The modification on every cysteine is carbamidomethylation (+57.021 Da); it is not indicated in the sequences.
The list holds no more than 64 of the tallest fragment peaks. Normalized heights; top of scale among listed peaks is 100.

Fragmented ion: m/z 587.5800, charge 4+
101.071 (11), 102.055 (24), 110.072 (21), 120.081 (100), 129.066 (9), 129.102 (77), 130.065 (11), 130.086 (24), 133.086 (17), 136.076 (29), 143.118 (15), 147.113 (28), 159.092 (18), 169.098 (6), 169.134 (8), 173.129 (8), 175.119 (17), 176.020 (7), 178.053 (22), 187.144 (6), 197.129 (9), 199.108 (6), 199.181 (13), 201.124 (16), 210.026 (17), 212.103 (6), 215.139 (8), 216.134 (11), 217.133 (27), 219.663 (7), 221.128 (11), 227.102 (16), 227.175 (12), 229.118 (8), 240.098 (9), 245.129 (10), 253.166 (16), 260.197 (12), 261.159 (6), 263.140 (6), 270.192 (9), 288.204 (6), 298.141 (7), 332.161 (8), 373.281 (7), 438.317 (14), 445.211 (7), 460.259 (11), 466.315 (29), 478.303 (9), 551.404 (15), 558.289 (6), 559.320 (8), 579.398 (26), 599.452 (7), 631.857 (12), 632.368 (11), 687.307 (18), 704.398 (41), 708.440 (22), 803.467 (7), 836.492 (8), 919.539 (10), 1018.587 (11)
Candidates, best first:
1. IRPVIEQTFPFSKVPEAFLK with an M+1 precursor, probability 85%
2. IRPVIEQ[Deamidated]TFPFSKVPEAFLK, probability 5%
The extra dalton could be deamidation or an isotope peak.
PTMs: none
Bond coverage: 12 of 19
Source protein: NAD(P)H oxidoreductase RTN4IP1, mitochondrial (RTN4IP1, Q8WWV3)
Position in protein: 362-381
Organism: Homo sapiens
Observed mass: 2346.291 Da (M+1 peak)
Peak assignments, taking the likeliest candidate: 101.071 = imm(Q), 102.055 = imm(E), 120.081 = imm(F), 129.102 = y1-H2O, 130.086 = y1-NH3, 147.113 = y1, 175.119 = b3-H2O 2+, 253.166 = b2-NH3, 260.197 = y2, 270.192 = b2, 298.141 = int. PEA, 332.161 = int. PFS, 438.317 = a4, 445.211 = int. PEAF, 460.259 = int. PFSK, 466.315 = b4, 478.303 = y4, 551.404 = a5, 558.289 = int. PEAFL, 559.320 = int. PFSKV, 579.398 = b5, 631.857 = y11 2+, 704.398 = y6, 708.440 = b6, 803.467 = y7, 836.492 = b7, 919.539 = b8-H2O, 1018.587 = y9

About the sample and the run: This one is from Homo sapiens. The sample: material: peripheral blood mononuclear cells; treatment: inflammatory stimulation plus dexamethasone; extract: cytoplasmic proteins. Cleaved with trypsin. Fragmentation used: HCD.